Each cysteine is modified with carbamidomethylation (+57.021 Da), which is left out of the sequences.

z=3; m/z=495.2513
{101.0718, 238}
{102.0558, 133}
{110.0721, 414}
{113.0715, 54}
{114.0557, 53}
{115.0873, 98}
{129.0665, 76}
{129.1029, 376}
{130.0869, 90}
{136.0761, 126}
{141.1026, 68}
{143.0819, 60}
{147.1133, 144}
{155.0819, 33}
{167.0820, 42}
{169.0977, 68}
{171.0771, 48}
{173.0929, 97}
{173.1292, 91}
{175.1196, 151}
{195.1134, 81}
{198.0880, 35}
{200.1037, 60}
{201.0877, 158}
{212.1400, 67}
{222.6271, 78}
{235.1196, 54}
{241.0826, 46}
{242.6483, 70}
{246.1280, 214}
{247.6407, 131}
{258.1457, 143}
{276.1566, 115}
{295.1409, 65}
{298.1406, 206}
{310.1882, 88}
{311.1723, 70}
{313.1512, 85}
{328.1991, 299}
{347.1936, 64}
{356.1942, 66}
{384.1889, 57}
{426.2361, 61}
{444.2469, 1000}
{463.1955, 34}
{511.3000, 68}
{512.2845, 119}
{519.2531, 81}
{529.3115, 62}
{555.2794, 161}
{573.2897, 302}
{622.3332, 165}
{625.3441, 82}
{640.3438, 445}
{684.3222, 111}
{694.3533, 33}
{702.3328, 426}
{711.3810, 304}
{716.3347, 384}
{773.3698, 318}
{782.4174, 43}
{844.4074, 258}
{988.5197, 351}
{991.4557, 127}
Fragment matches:
mz,ion
101.0718,imm. Q
102.0558,imm. E
115.0873,int AA-CO
129.1029,y1-H2O
130.0869,y1-NH3
141.1026,int PA-CO
143.0819,int AA
147.1133,y1
169.0977,int PA
173.0929,int AE-CO
200.1037,int AQ
201.0877,int AE
222.6271,y4++
247.6407,b5-H2O++
258.1457,y2-H2O
276.1566,y2
295.1409,int QPS-H2O
298.1406,int EPA
310.1882,b3-H2O
311.1723,b3-NH3
313.1512,int QPS
328.1991,b3
347.1936,y3
356.1942,b7++
384.1889,int AQPS
426.2361,y4-H2O
444.2469,y4
512.2845,b5
555.2794,y5-H2O
573.2897,y5
622.3332,b6-H2O
640.3438,b6
684.3222,y6-H2O
694.3533,b7-NH3
702.3328,y6
711.3810,b7
773.3698,y7
782.4174,b8
844.4074,y8
Putative peptide: KAQPSQAAEEPAEK
Conf.: almost certain, 99%
Formula: C62H102N18O24
Calculated mass: 1482.7314 Da
Precursor error: +0.4 ppm
Intensity explained: 71%
Cleavages seen: 10 of 13
Observed mass: 1482.732 Da
Order taken from the database: K1-Q3, P4-S5

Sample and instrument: The sample derives from Mus musculus. enzyme=trypsin. For these measurements the instrument was Q Exactive HF. Multiply charged fragments may be listed at their singly charged m/z, since the data were charge-deconvoluted.